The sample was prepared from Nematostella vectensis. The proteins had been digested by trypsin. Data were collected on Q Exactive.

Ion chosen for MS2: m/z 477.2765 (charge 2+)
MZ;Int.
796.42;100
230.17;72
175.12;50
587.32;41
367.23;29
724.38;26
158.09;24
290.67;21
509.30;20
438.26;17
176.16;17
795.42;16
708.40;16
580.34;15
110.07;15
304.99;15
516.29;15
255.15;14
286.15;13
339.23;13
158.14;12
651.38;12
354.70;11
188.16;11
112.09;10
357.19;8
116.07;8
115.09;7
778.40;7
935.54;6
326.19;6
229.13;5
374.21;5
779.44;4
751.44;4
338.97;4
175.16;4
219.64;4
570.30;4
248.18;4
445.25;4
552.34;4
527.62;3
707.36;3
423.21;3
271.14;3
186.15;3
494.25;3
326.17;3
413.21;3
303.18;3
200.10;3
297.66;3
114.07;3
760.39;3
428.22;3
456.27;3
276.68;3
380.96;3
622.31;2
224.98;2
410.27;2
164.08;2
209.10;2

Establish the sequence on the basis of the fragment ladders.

Precursor m/z = 477.2765, charge = 2+, neutral mass = 952.538 Da.

The y ions, taken from the C-terminus, build up from water plus a proton (19.018):
y1 175.12: +156.10 = R
y(n) 303.18: +128.06 = a gap that fits Q, or A + G (order open)
y(n) 374.21: +71.03 = A
y(n) 445.25: +71.04 = A
y(n) 516.29: +71.04 = A
y(n) 587.32: +71.03 = A
Delta mass, final y ion to intact peptide (MH+): 366.23 = H with the terminal +229.16

b ladder, starting at 1.007 for a proton, read from the N-terminus:
b1 367.23: +366.22 = H with the terminal +229.16
b2 438.26: +71.03 = A
b3 509.30: +71.04 = A
b4 580.34: +71.04 = A
b5 651.38: +71.04 = A
b6 708.40: +57.02 = G
b7 779.44: +71.04 = A
From: last b ion; to: whole peptide (MH+ - H2O); difference: 156.10 = R

The matched peptide reads [TMT6plex]-HAAAAGAR and has a calculated mass of 952.541 Da.

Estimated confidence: almost certain
Peak identities:
175.12	y1
303.18	y3
374.21	y4
445.25	y5
516.29	y6
587.32	y7
367.23	b1
438.26	b2
509.30	b3
580.34	b4
290.67	b4^2
651.38	b5
326.19	b5^2
708.40	b6
354.70	b6^2
779.44	b7
158.09	y1-NH3
229.13	y2-NH3
286.15	y3-NH3
357.19	y4-NH3
428.22	y5-NH3
570.30	y7-NH3
339.23	a1
410.27	a2
552.34	a4
751.44	a7
200.10	AAG internal
271.14	AAAG internal
110.07	imm(H)
112.09	imm(R-NH3)
230.17	whole tag